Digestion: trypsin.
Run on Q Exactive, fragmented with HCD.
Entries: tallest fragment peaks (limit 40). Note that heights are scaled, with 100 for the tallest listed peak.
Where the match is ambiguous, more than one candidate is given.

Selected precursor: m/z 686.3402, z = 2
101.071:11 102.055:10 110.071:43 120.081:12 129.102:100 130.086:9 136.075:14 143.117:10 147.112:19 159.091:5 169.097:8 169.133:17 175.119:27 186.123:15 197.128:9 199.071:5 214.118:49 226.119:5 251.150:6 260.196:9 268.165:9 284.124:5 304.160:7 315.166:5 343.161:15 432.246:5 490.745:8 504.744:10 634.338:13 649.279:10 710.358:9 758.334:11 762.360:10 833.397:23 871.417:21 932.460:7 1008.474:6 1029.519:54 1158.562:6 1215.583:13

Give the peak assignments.
ion	m/z
immonium E	102.06
a1	129.10
internal PV-CO	169.13
y1	175.12
a2	186.12
internal PV	197.13
b2	214.12
internal PVA	268.17
internal GEP	284.12
y2	304.16
a3	315.17
b3	343.16
y5	649.28
y6	762.36
y7	833.40
y8	932.46
y9	1029.52
y10	1158.56
y11	1215.58

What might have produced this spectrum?
[Carbamidomethyl]-VGEPVALSEEER
Reliability: 0.85
Lower-ranked matches: another sequence or form 0.15

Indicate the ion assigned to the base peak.
At m/z 129.102: a1, corresponding to the first residue (V), charge 1+, minus CO.

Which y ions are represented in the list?
y1, y2, y5, y6, y7, y8, y9, y10 and y11.

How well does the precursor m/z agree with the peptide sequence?
Theoretical m/z 686.3412; mass error -1.4 ppm.